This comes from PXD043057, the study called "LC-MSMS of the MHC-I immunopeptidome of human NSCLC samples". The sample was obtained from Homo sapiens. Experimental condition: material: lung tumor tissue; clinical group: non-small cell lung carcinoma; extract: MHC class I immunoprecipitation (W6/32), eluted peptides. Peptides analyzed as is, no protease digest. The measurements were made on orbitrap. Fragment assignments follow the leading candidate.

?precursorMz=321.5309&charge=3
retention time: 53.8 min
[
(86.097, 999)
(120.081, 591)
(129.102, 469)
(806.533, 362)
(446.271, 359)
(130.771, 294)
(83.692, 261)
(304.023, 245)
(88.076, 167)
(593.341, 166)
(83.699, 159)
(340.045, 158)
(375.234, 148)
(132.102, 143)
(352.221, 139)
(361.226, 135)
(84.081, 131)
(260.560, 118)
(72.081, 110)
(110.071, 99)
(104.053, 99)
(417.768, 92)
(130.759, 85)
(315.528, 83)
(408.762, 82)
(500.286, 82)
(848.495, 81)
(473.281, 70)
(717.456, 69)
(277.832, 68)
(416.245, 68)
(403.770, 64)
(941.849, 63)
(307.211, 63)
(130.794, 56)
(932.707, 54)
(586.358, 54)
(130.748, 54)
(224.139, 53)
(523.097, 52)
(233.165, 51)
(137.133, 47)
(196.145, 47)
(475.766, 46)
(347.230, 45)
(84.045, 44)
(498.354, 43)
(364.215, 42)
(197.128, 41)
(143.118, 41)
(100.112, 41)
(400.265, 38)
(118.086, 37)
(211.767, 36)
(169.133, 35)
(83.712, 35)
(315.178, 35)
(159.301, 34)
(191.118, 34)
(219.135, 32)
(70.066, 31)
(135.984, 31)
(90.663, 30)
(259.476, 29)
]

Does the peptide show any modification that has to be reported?
No.

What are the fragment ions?
132.102	y1 +L
219.135	y2 +S
375.234	y3 +R
446.271	y4 +A
593.341	y5 +F
361.226	y6^2 +K
417.768	y7^2 +L
416.245	b7^2
352.221	y6-H2O^2
408.762	y7-H2O^2
224.139	b2-H2O
500.286	b4-NH3
364.215	b6-NH3^2
315.528	parent-H2O^3
315.178	int. ARS
84.045	Q-NH3 immonium
84.081	K-NH3 immonium
86.097	L/I immonium
120.081	F immonium

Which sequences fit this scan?
QLKFARSL
Confidence: 99%
Lower-ranked matches: none

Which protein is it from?
Large ribosomal subunit protein eL15 (RPL15, P61313), residues 91 to 98.